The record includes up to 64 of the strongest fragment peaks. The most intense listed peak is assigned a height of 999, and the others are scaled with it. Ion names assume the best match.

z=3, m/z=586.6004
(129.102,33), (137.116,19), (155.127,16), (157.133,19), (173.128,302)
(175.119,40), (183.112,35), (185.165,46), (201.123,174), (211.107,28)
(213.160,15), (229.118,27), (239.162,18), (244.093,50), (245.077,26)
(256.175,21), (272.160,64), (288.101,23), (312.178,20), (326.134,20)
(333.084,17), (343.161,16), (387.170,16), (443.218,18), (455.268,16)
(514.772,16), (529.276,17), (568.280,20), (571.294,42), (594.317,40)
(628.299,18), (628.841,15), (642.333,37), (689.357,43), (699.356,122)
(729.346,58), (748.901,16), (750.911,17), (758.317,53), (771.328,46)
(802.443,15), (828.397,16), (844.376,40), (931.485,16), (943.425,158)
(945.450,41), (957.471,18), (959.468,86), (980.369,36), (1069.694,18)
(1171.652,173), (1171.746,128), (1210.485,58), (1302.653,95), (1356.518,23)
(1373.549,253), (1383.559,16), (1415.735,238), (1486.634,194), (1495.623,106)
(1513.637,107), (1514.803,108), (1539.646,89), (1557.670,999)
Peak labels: 175.119 = y1 +R, 312.178 = y2 +H, 443.218 = y3 +M, 628.299 = y5 +GQ, 729.346 = y6 +T, 844.376 = y7 +D, 1210.485 = y10 +SE[Cation:Na]Q, 1373.549 = y11 +Y, 1486.634 = y12 +I, 1557.670 = y13 +A, 201.123 = b2 +TV, 272.160 = b3 +A, 1356.518 = y11-NH3, 183.112 = b2-H2O, 173.128 = a2, 244.093 = internal QD
Suggested sequence: TVAIYSEQDTGQMHR plus a sodium ion in place of a proton (+21.982 Da), site not determined (high, 90%)

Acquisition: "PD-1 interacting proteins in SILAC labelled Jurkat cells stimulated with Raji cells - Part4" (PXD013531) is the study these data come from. Sample source (organism): Homo sapiens. Conditions of this sample: strain: Jurkat T cells with heavy-labelled Raji B cells; material: PD-1-OST affinity-purified complexes from cell lysate; extract: Strep-Tactin affinity purification. The proteins had been digested by trypsin. What were the spectra measured on? Orbitrap Fusion Lumos. Where isotope peaks gave a fragment's charge, it was converted to its singly charged m/z.